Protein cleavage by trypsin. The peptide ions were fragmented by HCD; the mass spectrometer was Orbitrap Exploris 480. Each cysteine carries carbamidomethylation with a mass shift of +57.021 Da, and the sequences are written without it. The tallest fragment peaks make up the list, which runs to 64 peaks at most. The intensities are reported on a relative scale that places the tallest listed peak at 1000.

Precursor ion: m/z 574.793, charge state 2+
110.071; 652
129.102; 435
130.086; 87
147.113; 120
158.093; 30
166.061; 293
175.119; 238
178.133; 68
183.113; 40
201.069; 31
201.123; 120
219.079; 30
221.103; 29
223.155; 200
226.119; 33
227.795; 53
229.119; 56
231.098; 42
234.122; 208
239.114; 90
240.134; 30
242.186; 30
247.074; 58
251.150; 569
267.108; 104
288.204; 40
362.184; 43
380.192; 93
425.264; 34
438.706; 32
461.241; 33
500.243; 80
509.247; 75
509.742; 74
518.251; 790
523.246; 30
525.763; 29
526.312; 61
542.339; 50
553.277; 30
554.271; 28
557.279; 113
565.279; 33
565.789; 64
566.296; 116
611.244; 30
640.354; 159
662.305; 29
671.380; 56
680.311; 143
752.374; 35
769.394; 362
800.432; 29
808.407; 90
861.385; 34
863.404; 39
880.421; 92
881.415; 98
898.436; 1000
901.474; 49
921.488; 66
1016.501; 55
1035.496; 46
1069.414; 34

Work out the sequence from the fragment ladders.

The precursor at m/z 574.793 with charge 2+ has a neutral mass of 1147.571 Da.

Reading the y ions from the C-terminus, with water plus a proton (19.018) as the start:
y1 175.119: +156.101 = R
y2 288.204: +113.085 = L/I
y3 425.264: +137.060 = H
y4 526.312: +101.048 = T
y5 640.354: +114.042 = N
y6 769.394: +129.040 = E
y7 898.436: +129.042 = E
y8 1035.496: +137.060 = H
How far from the last y ion to MH+? 113.08 = L/I

Take a proton (1.007) as the start and read the b series from the N-terminus:
b2 251.150: +250.143 = a gap that may be H + L/I (this step gives no order)
b3 380.192: +129.042 = E
b? 861.385: +481.193 = a gap, not read here
MH+ - H2O - last b ion: 269.18 = a gap that may be L/I + R (this step gives no order)

The match is LHEENTHLR (calculated mass 1147.573 Da). These steps cannot tell L from I.

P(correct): 0.99
Fragment ions: imm H (110.071) | y1-17 (158.093) | y1 (175.119) | internal TH-18 (221.103) | a2 (223.155) | internal TH (239.114) | b2 (251.150) | internal HE (267.108) | y2 (288.204) | b3-18 (362.184) | b3 (380.192) | y3 (425.264) | y8-18^2 (509.247) | y8-17^2 (509.742) | y8^2 (518.251) | y4 (526.312) | parent-18^2 (565.789) | y5 (640.354) | y6-17 (752.374) | y6 (769.394) | b7 (861.385) | y7-18 (880.421) | y7-17 (881.415) | y7 (898.436) | y8 (1035.496)